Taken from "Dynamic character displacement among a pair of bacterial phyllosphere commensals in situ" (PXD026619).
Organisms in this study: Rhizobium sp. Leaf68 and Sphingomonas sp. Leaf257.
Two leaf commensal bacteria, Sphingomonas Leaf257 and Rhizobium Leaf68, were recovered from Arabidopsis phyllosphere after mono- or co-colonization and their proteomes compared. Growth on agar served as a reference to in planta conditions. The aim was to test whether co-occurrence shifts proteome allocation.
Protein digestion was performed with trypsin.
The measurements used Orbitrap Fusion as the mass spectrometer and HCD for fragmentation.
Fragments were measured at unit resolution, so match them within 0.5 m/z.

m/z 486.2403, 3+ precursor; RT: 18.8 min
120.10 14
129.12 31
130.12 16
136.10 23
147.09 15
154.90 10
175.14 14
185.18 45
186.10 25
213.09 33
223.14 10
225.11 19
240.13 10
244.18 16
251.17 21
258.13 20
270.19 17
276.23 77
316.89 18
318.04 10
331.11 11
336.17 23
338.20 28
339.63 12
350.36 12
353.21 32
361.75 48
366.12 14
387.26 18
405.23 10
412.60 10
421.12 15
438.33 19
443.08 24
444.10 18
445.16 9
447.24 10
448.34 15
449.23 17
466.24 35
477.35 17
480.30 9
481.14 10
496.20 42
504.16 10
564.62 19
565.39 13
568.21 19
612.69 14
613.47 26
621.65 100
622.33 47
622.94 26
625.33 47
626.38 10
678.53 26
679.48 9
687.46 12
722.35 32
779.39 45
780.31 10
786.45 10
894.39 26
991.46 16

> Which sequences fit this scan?
#1 KSHIPDGPGYEEK, probability 0.99

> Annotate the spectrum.
129.12 [y1-H2O], 136.10 [Y immonium], 147.09 [y1], 258.13 [y2-H2O], 276.23 [y2], 336.17 [b3-NH3], 339.63 [b6++], 353.21 [b3], 361.75 [y6++], 405.23 [y3], 438.33 [a4], 449.23 [b4-NH3], 466.24 [b4], 480.30 [prec-H2O+++], 496.20 [y9++], 568.21 [y4], 621.65 [y11++], 625.33 [y5], 626.38 [y5 isotope], 722.35 [y6], 779.39 [y7], 780.31 [y7 isotope], 894.39 [y8], 991.46 [y9]

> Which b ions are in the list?
b3, b4 and b6.

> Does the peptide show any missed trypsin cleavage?
1 (after K1).

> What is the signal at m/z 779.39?
The peak at m/z 779.39 comes from y7, that is, the last 7 residues (GPGYEEK), charge 1+.